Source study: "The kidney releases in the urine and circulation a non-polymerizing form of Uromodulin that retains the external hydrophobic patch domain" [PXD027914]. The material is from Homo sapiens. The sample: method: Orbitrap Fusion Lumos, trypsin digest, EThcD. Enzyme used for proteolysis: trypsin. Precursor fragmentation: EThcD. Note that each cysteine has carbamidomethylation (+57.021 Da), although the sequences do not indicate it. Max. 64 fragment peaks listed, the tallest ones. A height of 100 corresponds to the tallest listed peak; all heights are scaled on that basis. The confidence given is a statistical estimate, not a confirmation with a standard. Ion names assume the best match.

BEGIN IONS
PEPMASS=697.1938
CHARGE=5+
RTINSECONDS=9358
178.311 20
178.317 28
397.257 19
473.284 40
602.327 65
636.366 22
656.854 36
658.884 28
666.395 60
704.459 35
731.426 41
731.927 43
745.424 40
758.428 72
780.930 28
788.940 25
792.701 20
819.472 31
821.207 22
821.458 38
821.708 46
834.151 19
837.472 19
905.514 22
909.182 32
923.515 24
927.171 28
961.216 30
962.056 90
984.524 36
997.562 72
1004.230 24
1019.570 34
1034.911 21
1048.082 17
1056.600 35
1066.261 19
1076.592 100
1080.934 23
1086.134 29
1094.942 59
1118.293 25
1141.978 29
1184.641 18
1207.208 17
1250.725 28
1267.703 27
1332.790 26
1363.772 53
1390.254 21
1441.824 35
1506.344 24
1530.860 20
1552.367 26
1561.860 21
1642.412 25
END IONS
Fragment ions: 397.257 y3, 473.284 c4, 602.327 c5, 656.854 c11++, 666.395 z13++, 704.459 z6, 731.426 y15++, 731.927 y15++ isotope, 758.428 c6, 780.930 z16++, 788.940 y16++, 819.472 c14++, 837.472 z17++, 905.514 c16++, 909.182 z27+++, 923.515 z19++, 927.171 c27+++, 961.216 z28+++, 962.056 c17++, 984.524 c8, 1004.230 z29+++, 1019.570 c18++, 1034.911 c30+++, 1048.082 c19++, 1076.592 c20++, 1086.134 z22++, 1118.293 c32+++, 1184.641 c10, 1267.703 c24++, 1332.790 z13+H, 1390.254 c27++, 1561.860 z16+H
Best match: ALDREREPSLQLVLTALDGGTPALSASLPIHIK
Est. probability: 99%
Error: +0.6 ppm
Bond coverage: 16 of 32
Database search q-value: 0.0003
Neutral mass: 3480.933 Da